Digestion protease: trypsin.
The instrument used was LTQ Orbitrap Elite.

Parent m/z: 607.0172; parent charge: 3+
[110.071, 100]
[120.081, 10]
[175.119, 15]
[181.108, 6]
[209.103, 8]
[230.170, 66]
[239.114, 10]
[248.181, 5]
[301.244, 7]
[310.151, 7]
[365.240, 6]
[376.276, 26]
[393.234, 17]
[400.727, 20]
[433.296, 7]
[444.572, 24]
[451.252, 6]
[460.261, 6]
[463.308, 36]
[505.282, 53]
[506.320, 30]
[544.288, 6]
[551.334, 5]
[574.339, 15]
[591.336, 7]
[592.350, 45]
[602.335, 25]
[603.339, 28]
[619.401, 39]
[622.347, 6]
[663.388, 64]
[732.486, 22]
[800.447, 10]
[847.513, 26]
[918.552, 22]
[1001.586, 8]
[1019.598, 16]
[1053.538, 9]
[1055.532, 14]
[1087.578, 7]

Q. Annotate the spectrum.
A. {"376.28": "y1", "463.31": "y2", "592.35": "y3", "663.39": "y4", "800.45": "y5", "400.73": "y5++", "451.25": "y6++", "544.29": "y8++", "393.23": "b1", "506.32": "b2", "619.40": "b3", "732.49": "b4", "847.51": "b5", "918.55": "b6", "1019.60": "b7", "574.34": "y3-H2O", "1001.59": "b7-H2O", "365.24": "a1", "181.11": "internal HA-CO", "209.10": "internal HA", "239.11": "internal TH", "310.15": "internal ATH", "110.07": "immonium H", "230.17": "cleaved tag"}

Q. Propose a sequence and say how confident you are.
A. [+229.1629]-YLILN[+0.9840]ATHAESK[+229.1629] [secure]

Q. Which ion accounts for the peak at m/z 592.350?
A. Ion y3 is the peak at m/z 592.350: the last 3 residues (ESK), charge 1+.

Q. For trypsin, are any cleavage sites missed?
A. Missed sites: 0.

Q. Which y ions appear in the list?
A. y1, y2, y3, y4, y5, y6 and y8.

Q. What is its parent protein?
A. 14-3-3 protein beta/alpha (Ywhab, P35213), residues 106 to 117.